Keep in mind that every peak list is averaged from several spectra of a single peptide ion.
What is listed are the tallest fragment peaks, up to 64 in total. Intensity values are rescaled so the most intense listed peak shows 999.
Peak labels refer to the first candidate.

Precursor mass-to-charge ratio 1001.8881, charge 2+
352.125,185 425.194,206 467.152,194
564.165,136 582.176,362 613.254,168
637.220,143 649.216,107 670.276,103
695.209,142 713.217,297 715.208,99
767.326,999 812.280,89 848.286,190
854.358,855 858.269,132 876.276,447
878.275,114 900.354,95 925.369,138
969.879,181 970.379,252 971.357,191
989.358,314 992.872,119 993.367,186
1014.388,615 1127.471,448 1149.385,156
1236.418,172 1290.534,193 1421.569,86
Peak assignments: y3 (425.194), y5 (613.254), y6 (670.276), y7 (767.326), y8 (854.358), y9 (1014.388), y10 (1127.471), y11 (1290.534), y12 (1421.569), b3 (352.125), b4 (467.152), b5 (582.176), b6 (713.217), b7 (876.276), b8 (989.358), b9 (1149.385), b10 (1236.418), b5-H2O (564.165), b6-CH4SO (649.216), b6-H2O (695.209), b7-CH4SO (812.280), b7-H2O (858.269), b8-CH4SO (925.369), b8-H2O (971.357), a7 (848.286), prec-CH4SO++ (969.879), prec-H2O++ (992.872), prec-NH3++ (993.367), prec-CH4SO++ 13C (970.379)
Possible peptides:
  M[Oxidation]GFDDMYLC[Carbamidomethyl]SPGGMYDK, high
Mods: oxidation on M1 and carbamidomethylation on C9 | Formula: C85H123N19O29S4 | Theoretical neutral mass: 2001.7617 Da | Backbone bonds with an ion: 11 of 16

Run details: The specimen is from Zea mays. Fragmentation used: CID.